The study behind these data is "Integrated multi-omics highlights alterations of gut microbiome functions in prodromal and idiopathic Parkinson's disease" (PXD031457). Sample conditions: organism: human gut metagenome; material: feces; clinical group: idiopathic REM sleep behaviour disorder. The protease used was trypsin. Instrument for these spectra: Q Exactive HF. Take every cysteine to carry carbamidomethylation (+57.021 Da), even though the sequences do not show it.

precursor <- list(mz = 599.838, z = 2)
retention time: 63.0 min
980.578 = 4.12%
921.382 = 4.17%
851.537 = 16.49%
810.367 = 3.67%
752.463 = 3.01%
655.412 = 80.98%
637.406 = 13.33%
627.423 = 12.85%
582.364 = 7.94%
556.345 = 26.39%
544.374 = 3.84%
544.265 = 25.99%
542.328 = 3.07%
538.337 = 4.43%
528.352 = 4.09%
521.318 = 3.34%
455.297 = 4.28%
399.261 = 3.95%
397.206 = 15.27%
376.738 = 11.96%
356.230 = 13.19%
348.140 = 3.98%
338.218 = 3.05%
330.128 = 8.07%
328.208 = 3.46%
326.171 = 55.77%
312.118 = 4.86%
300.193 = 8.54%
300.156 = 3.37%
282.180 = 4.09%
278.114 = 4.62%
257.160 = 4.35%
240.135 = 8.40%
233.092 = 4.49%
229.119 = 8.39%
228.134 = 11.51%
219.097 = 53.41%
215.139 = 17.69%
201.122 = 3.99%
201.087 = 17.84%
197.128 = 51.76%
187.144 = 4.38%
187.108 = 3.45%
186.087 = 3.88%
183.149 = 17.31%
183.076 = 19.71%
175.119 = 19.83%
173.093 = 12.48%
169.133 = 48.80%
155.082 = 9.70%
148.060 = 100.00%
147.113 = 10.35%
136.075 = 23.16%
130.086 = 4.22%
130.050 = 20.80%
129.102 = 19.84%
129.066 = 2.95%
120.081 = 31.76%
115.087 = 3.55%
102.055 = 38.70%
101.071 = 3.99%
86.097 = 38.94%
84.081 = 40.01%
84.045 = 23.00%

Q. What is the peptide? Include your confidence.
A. KQVSIVPVEAE (near certain, 99%)

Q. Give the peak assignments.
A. 84.05 [E-H2O immonium], 84.08 [K-NH3 immonium], 86.10 [L/I immonium], 101.07 [Q immonium], 102.06 [E immonium], 130.05 [y1-H2O], 148.06 [y1], 169.13 [int. VP-CO], 187.11 [int. VS], 197.13 [int. VP], 201.09 [y2-H2O], 201.12 [int. SI], 219.10 [y2], 228.13 [int. QV], 229.12 [int. VE], 240.14 [b2-NH3], 257.16 [b2], 282.18 [int. VSI-H2O], 300.16 [int. VEA], 300.19 [int. VSI], 326.17 [int. PVE], 328.21 [b6^2], 330.13 [y3-H2O], 338.22 [b3-H2O], 348.14 [y3], 356.23 [b3], 376.74 [b7^2], 397.21 [int. PVEA], 399.26 [int. VSIV], 528.35 [a5], 538.34 [b5-H2O], 544.27 [y5], 556.35 [b5], 637.41 [b6-H2O], 655.41 [b6], 752.46 [b7], 851.54 [b8], 980.58 [b9]

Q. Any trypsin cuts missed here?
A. 1 left uncut: after K1.

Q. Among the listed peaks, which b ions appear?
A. b2, b3, b5, b6, b7, b8 and b9.

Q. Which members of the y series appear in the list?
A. y1, y2, y3 and y5.

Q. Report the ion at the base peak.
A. m/z 148.060 is due to y1, that is, the last residue (E), charge 1+.